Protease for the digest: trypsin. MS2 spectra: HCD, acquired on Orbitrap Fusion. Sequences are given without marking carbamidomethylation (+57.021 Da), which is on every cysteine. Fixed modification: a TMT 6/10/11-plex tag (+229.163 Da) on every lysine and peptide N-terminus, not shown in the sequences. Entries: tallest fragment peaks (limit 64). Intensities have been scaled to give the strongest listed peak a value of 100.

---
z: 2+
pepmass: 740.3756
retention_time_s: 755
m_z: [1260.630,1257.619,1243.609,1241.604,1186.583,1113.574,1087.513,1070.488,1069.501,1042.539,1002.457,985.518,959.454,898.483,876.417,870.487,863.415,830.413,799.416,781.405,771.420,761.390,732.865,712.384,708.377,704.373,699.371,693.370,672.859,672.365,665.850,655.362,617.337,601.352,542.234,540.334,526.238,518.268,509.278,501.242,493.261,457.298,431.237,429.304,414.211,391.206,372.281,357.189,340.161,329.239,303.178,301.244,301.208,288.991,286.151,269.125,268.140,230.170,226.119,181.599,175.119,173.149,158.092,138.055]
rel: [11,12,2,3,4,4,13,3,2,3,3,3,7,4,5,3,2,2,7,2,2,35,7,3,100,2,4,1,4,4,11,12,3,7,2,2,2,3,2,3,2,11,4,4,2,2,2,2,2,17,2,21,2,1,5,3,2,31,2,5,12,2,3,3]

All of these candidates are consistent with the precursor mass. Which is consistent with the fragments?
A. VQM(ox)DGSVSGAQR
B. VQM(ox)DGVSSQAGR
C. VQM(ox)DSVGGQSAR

Chosen: A (VQM(ox)DGSVSGAQR). Matched b and y ions per candidate: 11 for A, 9 for B and 6 for C.

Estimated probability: 99%
Fragment matches: y1-NH3 158.09; y1 175.12; tag ion 230.17; y2-NH3 286.15; a1 301.24; y2 303.18; b1 329.24; y3-NH3 357.19; y4-NH3 414.21; a2 429.30; y4 431.24; b2 457.30; y5-NH3 501.24; y5 518.27; b3-CH4SO 540.33; y6 617.34; b4-CH4SO 655.36; y7 704.37; precursor-CH4SO^2 708.38; b5-CH4SO 712.38; y8 761.39; b6-CH4SO 799.42; b6 863.42; y9 876.42; b7-CH4SO 898.48; y10-CH4SO 959.45; b8-CH4SO 985.52; b9-CH4SO 1042.54; y11-CH4SO 1087.51; b10-CH4SO 1113.57